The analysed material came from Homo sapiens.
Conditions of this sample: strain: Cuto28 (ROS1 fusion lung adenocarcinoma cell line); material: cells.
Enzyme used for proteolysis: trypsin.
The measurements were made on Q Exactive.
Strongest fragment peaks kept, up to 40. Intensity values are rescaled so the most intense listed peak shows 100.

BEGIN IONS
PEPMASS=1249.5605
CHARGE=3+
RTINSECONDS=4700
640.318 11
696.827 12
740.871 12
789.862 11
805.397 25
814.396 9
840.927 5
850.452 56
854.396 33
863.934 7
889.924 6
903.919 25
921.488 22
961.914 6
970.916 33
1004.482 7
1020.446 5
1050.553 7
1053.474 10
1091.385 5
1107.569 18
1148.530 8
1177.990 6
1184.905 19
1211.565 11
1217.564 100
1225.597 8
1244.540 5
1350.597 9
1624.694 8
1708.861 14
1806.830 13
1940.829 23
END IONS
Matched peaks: y5 (640.318) | y7 +PL (850.452) | y8 +A (921.488) | y9 +W (1107.569) | y10 +Y(+79.97) (1350.597) | y15 (1940.829) | y15²⁺ (970.916) | y16²⁺ +V (1020.446) | b6 (1148.530) | b8²⁺ +MI (696.827) | b10²⁺ +GE (789.862) | b12 +EV (1806.830) | b12²⁺ (903.919) | b15²⁺ +PSD (1053.474) | y12-NH3 (1624.694) | y15-H2O²⁺ (961.914) | b6-H3PO4 (1050.553) | b10-H3PO4²⁺ (740.871) | b11-H3PO4²⁺ (805.397) | b12-H3PO4 (1708.861) | b15-H3PO4²⁺ (1004.482)
Top hit: (+304.21)-LRS(+79.97)YEDMIGEEVPSDQYY(+79.97)WAPLAQHER, probability 80%; else (+304.21)-LRS(+79.97)YEDMIGEEVPSDQY(+79.97)YWAPLAQHER, probability 5%
From protein: Catenin delta-1 (CTNND1, O60716) | Protein positions: 318-344 | Precursor neutral mass: 3745.660 Da